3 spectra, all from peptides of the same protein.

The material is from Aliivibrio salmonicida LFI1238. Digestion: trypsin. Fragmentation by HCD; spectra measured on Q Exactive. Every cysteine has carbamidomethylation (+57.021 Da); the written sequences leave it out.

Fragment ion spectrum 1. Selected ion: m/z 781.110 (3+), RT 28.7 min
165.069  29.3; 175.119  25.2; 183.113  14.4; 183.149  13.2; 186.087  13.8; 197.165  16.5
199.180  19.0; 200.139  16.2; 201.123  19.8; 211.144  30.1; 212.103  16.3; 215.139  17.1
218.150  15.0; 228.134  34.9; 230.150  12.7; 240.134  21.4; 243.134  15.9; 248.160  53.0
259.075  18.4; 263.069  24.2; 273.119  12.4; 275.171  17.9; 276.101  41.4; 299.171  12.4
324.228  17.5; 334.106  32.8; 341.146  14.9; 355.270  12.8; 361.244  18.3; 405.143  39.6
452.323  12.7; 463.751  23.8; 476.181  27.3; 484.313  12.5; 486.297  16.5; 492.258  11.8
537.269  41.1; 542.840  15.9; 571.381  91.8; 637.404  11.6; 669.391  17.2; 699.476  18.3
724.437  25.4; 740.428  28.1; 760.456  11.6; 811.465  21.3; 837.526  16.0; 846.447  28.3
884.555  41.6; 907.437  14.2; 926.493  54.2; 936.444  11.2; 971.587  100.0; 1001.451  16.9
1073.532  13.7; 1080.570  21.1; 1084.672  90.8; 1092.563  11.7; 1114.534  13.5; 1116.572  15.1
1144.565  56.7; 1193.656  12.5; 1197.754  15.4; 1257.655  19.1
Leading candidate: KLLENAAADM[Oxidation]AIISGQKPLITK
Assignment confidence: 99%
Fragment annotation:
248.160,y2
361.244,y3
571.381,y5
699.476,y6
884.555,y8
971.587,y9
486.297,y9^2+
1084.672,y10
542.840,y10^2+
1197.754,y11
355.270,b3
484.313,b4
669.391,b6
740.428,b7
811.465,b8
926.493,b9
463.751,b9^2+
1073.532,b10
537.269,b10^2+
1144.565,b11
1257.655,b12
230.150,y2-H2O
1080.570,b11-CH4SO
1193.656,b12-CH4SO
1116.572,a11
183.113,int IS-H2O
183.149,int PL-CO
186.087,int NA
201.123,int IS
211.144,int PL
215.139,int IT
243.134,int LE
263.069,int DM[Oxidation]
273.119,int SGQ
324.228,int PLI
334.106,int ADM[Oxidation]
405.143,int AADM[Oxidation]
452.323,int KPLI

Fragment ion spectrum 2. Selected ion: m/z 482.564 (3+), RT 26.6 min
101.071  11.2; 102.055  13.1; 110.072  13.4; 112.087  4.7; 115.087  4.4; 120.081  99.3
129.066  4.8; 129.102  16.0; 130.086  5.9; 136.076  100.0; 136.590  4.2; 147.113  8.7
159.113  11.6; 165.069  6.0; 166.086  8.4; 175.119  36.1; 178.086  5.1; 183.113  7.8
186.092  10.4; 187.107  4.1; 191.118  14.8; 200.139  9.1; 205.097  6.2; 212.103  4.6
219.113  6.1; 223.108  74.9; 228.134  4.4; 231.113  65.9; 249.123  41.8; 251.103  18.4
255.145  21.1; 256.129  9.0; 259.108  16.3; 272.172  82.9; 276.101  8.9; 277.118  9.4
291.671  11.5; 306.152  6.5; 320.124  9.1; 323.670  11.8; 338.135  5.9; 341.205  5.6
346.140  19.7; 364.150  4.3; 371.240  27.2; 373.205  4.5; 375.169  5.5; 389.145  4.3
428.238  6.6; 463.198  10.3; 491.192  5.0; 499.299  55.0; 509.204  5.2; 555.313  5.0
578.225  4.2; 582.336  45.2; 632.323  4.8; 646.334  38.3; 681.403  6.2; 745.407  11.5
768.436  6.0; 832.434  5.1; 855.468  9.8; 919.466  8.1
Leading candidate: EFSYSSVM[Oxidation]QVPR
Assignment confidence: 99%
Fragment annotation:
175.119,y1
272.172,y2
136.590,y2^2+
371.240,y3
499.299,y4
646.334,y5
323.670,y5^2+
745.407,y6
373.205,y6^2+
832.434,y7
919.466,y8
277.118,b2
364.150,b3
255.145,y2-NH3
582.336,y5-CH4SO
291.671,y5-CH4SO^2+
681.403,y6-CH4SO
341.205,y6-CH4SO^2+
768.436,y7-CH4SO
855.468,y8-CH4SO
259.108,b2-H2O
346.140,b3-H2O
509.204,b4-H2O
102.055,a1
249.123,a2
159.113,int SV-CO
187.107,int SV
200.139,int QV-CO
223.108,int SY-CO
228.134,int QV
251.103,int SY
276.101,int M[Oxidation]Q
320.124,int SYS-H2O
338.135,int SYS
375.169,int VM[Oxidation]Q
101.071,immonium Q
112.087,immonium R-NH3
120.081,immonium F
136.076,immonium Y

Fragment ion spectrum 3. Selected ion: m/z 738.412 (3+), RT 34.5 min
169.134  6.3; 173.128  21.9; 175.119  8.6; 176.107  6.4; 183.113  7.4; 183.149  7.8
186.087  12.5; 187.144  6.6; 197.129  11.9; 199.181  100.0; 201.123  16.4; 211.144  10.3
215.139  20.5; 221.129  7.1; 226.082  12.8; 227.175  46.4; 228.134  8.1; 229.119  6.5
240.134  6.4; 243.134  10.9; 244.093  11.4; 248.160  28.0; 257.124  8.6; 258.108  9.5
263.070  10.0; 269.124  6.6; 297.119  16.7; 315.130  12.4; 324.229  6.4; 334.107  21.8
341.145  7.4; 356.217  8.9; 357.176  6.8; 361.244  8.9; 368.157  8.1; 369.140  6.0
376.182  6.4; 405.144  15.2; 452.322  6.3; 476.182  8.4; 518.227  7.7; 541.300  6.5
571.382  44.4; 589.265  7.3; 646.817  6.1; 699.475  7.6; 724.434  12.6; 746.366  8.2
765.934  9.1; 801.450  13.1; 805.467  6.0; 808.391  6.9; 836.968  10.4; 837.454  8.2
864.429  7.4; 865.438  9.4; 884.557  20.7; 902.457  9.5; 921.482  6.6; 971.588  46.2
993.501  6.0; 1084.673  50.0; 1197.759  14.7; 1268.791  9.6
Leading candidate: LLENAAADM[Oxidation]AIISGQKPLITK
Assignment confidence: 99%
Fragment annotation:
248.160,y2
361.244,y3
571.382,y5
699.475,y6
884.557,y8
971.588,y9
1084.673,y10
1197.759,y11
1268.791,y12
765.934,y14^2+
801.450,y15^2+
836.968,y16^2+
227.175,b2
356.217,b3
541.300,b5
199.181,a2
173.128,int IS-CO
183.113,int IS-H2O
183.149,int PL-CO
186.087,int NA
187.144,int IT-CO
197.129,int IT-H2O
201.123,int IS
211.144,int PL
215.139,int IT
226.082,int EN-H2O
243.134,int LE
244.093,int EN
257.124,int NAA
258.108,int AAD
263.070,int DM[Oxidation]
297.119,int ENA-H2O
315.130,int ENA
324.229,int PLI
334.107,int ADM[Oxidation]
357.176,int LEN
405.144,int AADM[Oxidation]
452.322,int KPLI

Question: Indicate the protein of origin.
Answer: Large ribosomal subunit protein uL5 (rplE, B6EPT7).

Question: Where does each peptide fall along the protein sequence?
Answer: EFSYSSVMQVPR (19-30), KLLENAAADMAIISGQKPLITK (48-69), LLENAAADMAIISGQKPLITK (49-69).

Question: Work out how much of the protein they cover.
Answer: 34 of 179 amino acid residues (19%).